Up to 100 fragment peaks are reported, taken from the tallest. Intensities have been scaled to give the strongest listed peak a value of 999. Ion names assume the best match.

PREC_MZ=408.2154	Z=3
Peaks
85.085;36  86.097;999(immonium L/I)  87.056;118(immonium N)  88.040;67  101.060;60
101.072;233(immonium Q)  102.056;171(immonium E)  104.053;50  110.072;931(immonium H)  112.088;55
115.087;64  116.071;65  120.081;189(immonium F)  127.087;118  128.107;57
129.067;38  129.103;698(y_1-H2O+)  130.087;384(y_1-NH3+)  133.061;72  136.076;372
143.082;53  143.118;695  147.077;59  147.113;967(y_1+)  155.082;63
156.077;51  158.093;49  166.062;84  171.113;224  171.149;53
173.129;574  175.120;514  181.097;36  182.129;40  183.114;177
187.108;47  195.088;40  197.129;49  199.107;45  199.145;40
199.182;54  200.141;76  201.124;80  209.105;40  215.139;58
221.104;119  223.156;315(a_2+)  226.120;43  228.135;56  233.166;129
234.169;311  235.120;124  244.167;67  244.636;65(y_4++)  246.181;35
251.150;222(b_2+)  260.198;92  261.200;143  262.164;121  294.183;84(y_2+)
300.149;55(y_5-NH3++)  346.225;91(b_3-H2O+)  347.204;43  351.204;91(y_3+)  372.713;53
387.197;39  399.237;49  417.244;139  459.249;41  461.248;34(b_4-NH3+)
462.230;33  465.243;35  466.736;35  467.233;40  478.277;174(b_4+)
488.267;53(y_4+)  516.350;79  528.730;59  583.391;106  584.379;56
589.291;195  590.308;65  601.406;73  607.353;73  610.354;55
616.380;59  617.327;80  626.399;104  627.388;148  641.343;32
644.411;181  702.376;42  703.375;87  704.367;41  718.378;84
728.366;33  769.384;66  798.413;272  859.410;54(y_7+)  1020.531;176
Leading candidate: HILNEQHGFK
Estimated probability: 99%
Mods: none
Molecular formula: C55H83N17O15
Explained intensity: 42%
Bond coverage: 7 of 9
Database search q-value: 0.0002
Neutral mass: 1221.624 Da

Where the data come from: Species sampled: Enterobacter cloacae. Cells treated overnight with probe plus NV716 were bead-lysed, clicked to desthiobiotin-PEG3-azide and enriched on streptavidin. Proteins ran briefly into a NuPAGE gel and were trypsin digested. LC-MS/MS ran on a Q Exactive Plus with HCD, label-free quantification. Sample conditions: strain: ATCC 23355; material: cell lysate; extract: streptavidin enrichment of click-labelled proteins. Protease for the digest: trypsin. Measurements were performed with Q Exactive Plus as the instrument. Where isotope peaks gave a fragment's charge, it was converted to its singly charged m/z.